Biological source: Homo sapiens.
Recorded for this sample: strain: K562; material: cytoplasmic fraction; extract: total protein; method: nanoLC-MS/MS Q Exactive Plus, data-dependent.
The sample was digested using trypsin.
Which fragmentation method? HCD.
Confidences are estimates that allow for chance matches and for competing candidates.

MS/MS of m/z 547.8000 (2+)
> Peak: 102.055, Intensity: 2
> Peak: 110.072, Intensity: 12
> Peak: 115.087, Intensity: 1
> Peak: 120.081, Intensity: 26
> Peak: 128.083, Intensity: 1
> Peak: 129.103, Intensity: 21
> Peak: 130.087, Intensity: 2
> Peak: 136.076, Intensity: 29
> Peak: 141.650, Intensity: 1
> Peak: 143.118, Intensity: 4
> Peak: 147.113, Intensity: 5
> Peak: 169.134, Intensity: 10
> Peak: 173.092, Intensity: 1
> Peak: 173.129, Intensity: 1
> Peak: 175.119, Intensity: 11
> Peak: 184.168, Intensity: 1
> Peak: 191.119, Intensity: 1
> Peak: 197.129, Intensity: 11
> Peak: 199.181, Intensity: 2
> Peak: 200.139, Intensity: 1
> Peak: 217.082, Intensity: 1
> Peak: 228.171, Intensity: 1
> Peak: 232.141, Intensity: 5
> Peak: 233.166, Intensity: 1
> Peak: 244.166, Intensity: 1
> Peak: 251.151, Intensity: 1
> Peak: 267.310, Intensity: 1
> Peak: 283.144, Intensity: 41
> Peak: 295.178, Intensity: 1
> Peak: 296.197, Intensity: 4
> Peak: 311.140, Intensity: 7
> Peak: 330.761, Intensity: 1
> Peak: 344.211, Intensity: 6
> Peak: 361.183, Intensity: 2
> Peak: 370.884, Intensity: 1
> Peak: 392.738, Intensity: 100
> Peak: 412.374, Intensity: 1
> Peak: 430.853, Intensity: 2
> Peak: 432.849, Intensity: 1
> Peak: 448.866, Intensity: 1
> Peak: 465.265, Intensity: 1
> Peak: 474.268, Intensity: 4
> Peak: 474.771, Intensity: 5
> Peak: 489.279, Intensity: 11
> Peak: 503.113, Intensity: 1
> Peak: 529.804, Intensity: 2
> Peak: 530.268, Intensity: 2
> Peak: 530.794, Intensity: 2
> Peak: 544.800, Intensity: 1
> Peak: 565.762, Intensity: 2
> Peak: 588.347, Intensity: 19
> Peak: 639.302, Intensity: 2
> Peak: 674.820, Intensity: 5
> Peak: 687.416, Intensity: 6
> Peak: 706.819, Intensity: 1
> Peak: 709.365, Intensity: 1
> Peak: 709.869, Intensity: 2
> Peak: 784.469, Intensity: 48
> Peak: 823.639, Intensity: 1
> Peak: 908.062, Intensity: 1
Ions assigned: 392.738 is y7(2+), 784.469 is y7, 283.144 is a2, 136.076 is Imm-Y, 120.081 is Imm-F, 588.347 is y5, 175.119 is y1, 197.129 is internal PV, 489.279 is y4, 169.134 is internal PV-CO, 311.140 is b2, 687.416 is y6, 344.211 is y6(2+), 232.141 is y2, 296.197 is internal PVV, 474.268 is y8(2+), 102.055 is Imm-E, 361.183 is y3, 465.265 is y8-H2O(2+), 228.171 is internal VK
Suggested sequence: FYPVVKEGR
Confidence: good
Mods: none
Formula: C52H79N13O13
Calculated monoisotopic mass: 1093.5920 Da
Matched intensity: 78%
Cleavages seen: 8 of 8
Residues the ladder does not order: none